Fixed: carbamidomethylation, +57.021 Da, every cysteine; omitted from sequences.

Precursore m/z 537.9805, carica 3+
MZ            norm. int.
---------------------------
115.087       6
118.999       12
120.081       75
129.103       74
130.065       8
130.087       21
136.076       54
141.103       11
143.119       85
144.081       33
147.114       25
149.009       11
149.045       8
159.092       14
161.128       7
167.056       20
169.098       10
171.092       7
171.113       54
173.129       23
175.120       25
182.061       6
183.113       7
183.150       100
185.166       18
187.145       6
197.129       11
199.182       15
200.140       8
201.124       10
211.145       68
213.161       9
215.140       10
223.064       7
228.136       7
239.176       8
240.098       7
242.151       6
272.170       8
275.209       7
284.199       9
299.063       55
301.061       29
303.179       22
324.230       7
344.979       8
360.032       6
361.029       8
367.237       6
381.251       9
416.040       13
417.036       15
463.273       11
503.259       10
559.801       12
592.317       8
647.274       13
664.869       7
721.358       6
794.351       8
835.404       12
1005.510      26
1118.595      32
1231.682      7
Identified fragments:
- y1, 147.114
- y2, 275.209
- y4, 463.273
- y5, 592.317
- y6, 721.358
- y7, 835.404
- y9, 1005.510
- y9²⁺, 503.259
- y10, 1118.595
- y10²⁺, 559.801
- y11, 1231.682
- y12²⁺, 664.869
- b2, 171.113
- b3, 284.199
- b4, 381.251
- y1-H2O, 129.103
- y1-NH3, 130.087
- a2, 143.119
- int(LLP), 324.230
Peptide matches:
1. GLLPILGLNEEGMKK (prob. 99%)
Chemical formula: C72H126N18O21S | Intensity explained: 34% | Measured neutral mass: 1610.920 Da

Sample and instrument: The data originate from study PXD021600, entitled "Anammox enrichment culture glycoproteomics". Species listed for the study: Candidatus Kuenenia stuttgartensis and Candidatus Brocadia sapporoensis. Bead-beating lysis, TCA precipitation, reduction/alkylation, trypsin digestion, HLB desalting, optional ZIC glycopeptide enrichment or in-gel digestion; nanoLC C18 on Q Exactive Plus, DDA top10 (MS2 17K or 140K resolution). Recorded for this sample: material: enrichment culture biomass. Enzymatic digestion was performed using trypsin. Fragmentation was carried out by HCD.